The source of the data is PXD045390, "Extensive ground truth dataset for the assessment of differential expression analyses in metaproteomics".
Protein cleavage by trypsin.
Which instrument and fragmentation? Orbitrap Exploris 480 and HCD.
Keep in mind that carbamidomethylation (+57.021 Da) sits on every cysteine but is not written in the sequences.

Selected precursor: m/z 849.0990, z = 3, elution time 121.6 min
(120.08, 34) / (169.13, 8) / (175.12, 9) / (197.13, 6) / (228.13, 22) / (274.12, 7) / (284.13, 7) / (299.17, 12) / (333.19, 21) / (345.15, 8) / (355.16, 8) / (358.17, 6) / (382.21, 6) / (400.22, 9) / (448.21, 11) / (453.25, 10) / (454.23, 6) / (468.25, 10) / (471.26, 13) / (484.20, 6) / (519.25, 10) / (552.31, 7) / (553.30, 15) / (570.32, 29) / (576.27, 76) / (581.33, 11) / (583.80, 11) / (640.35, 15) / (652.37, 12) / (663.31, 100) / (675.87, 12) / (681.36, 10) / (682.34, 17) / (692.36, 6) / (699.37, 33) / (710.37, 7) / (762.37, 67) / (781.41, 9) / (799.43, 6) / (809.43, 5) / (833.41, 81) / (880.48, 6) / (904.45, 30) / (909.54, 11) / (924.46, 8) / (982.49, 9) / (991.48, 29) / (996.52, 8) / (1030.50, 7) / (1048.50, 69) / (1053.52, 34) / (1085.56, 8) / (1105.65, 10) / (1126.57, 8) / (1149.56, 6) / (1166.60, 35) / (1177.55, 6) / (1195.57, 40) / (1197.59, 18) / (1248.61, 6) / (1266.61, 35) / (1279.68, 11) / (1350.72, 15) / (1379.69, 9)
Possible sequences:
#1 LNATAVEPGEALIAFGSAAVSGADSAR	very high, 99%
PTMs: none; Elemental formula: C109H177N31O39; Monoisotopic mass: 2544.2820 Da; Mass error: -2.7 ppm; Explained intensity: 82%; Cleavages seen: 22 of 26; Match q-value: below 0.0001; Precursor neutral mass: 2544.275 Da; Order not fixed by the main ion series: L1-N2, P8-E10, S25-A26
Assignments: 175.12: y1, 333.19: y3, 448.21: y4, 519.25: y5, 576.27: y6, 663.31: y7, 762.37: y8, 833.41: y9, 904.45: y10, 991.48: y11, 1048.50: y12, 1195.57: y13, 1266.61: y14, 1379.69: y15, 228.13: b2, 299.17: b3, 400.22: b4, 471.26: b5, 570.32: b6, 699.37: b7, 982.49: b10, 1053.52: b11, 1166.60: b12, 1279.68: b13, 1350.72: b14, 1030.50: y12-H2O, 1177.55: y13-H2O, 1248.61: y14-H2O, 382.21: b4-H2O, 453.25: b5-H2O, 454.23: b5-NH3, 552.31: b6-H2O, 553.30: b6-NH3, 681.36: b7-H2O, 682.34: b7-NH3, 284.13: int. EPG, 468.25: int. PGEAL, 581.33: int. PGEALI, 120.08: imm. F